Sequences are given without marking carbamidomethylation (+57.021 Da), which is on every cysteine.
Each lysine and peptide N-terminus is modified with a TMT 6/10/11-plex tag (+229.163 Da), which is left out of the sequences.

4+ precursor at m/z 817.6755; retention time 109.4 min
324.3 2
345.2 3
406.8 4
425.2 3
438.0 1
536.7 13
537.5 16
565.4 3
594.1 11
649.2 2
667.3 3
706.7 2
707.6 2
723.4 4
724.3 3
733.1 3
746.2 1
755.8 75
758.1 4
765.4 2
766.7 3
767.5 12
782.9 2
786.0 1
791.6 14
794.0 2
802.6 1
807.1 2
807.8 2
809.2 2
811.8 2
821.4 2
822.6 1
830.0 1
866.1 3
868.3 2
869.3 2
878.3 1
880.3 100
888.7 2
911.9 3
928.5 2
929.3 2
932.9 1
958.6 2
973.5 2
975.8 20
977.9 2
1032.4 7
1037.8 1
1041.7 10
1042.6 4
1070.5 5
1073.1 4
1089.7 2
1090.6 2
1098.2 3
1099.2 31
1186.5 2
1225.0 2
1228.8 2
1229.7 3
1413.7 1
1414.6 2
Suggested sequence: DPVRDFPFELSPEPPEGGPPGPWILHR, almost certain
Modifications: only the fixed ones; Chemical formula: C150[13C]4H224N37[15N]O41; Precursor mass error: +0.4 ppm; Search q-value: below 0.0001; Species: Mus musculus
Fragment ions:
324.3 2 n/a
345.2 3 b1
406.8 4 b5++
425.2 3 y3
438.0 1 n/a
536.7 13 y9++
537.5 16 n/a
565.4 3 y10++
594.1 11 y11++
649.2 2 n/a
667.3 3 n/a
706.7 2 n/a
707.6 2 n/a
723.4 4 b10++
724.3 3 n/a
733.1 3 n/a
746.2 1 n/a
755.8 75 y14++
758.1 4 n/a
765.4 2 n/a
766.7 3 n/a
767.5 12 n/a
782.9 2 n/a
786.0 1 n/a
791.6 14 n/a
794.0 2 n/a
802.6 1 n/a
807.1 2 n/a
807.8 2 n/a
809.2 2 n/a
811.8 2 n/a
821.4 2 y6
822.6 1 y6 13C
830.0 1 n/a
866.1 3 n/a
868.3 2 n/a
869.3 2 n/a
878.3 1 n/a
880.3 100 b13++
888.7 2 n/a
911.9 3 y17++
928.5 2 n/a
929.3 2 n/a
932.9 1 n/a
958.6 2 n/a
973.5 2 n/a
975.8 20 n/a
977.9 2 n/a
1032.4 7 n/a
1037.8 1 n/a
1041.7 10 b16++
1042.6 4 n/a
1070.5 5 n/a
1073.1 4 n/a
1089.7 2 n/a
1090.6 2 n/a
1098.2 3 n/a
1099.2 31 n/a
1186.5 2 n/a
1225.0 2 n/a
1228.8 2 n/a
1229.7 3 n/a
1413.7 1 n/a
1414.6 2 n/a

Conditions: Sample origin: Mus musculus. Digestion enzyme: trypsin. The fragmentation method was CID. The fragment scans are low resolution (about ±0.5 m/z).